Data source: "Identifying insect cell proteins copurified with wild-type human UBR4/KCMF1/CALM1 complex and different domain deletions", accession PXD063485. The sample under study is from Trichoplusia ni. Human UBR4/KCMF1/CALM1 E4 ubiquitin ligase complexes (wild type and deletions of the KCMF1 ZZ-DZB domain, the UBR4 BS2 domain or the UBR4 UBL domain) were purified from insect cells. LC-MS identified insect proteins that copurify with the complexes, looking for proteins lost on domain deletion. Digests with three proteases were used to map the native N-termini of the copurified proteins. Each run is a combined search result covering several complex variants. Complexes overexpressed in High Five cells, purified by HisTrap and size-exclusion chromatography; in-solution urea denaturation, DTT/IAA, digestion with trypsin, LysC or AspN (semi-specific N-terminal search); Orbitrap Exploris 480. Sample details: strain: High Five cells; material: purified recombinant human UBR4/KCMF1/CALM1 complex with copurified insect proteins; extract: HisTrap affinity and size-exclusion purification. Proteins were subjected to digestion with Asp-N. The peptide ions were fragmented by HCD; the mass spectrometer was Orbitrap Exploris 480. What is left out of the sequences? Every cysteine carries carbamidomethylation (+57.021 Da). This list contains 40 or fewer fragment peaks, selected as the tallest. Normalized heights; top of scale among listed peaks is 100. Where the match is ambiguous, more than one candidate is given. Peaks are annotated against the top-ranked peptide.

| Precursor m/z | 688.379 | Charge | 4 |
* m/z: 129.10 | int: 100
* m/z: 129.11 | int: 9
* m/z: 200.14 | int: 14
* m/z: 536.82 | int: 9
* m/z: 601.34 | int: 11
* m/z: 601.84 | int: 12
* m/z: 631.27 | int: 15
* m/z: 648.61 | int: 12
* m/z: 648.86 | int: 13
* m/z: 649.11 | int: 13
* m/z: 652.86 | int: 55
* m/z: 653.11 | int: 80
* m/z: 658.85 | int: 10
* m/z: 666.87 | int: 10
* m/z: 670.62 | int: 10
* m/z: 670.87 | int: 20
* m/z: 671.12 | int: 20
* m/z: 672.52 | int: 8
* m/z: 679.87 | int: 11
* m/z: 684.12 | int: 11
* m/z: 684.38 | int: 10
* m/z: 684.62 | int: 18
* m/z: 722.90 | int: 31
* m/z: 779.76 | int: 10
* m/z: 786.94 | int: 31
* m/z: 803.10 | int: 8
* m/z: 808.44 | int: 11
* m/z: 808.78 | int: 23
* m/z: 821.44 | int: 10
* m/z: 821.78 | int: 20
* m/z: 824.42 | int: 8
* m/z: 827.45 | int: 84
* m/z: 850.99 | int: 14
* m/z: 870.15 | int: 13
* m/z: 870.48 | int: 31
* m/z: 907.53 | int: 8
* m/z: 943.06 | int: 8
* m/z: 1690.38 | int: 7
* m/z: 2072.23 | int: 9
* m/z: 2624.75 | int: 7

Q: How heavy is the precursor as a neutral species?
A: 2749.487 Da. Working: subtract the proton mass 1.00728 from the m/z, then multiply by 4.

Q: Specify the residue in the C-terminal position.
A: R, that is, arginine.

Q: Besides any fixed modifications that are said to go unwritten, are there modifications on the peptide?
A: Negative.

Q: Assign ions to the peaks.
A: y9 2+ at 536.82, y10 2+ at 601.34, y11 2+ at 658.85, y12 2+ at 722.90, y13 2+ at 786.94, y14 2+ at 850.99, y15 2+ at 907.53, y16 2+ at 943.06, y21 3+ at 808.44, y22 3+ at 827.45, y23 3+ at 870.15, y23 4+ at 652.86, y24 4+ at 670.62, b23 3+ at 821.44, prec-NH3 4+ at 684.12, y10 2+ isotope at 601.84, y23 4+ isotope at 653.11, y24 4+ isotope at 670.87, y24 4+ 2nd isotope at 671.12, prec-NH3 4+ isotope at 684.38, prec-NH3 4+ 2nd isotope at 684.62, y21 3+ isotope at 808.78, b23 3+ isotope at 821.78, y23 3+ isotope at 870.48

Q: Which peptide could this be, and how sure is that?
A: AAKGSSNSYAIKKKDELERVAKSNR - 0.99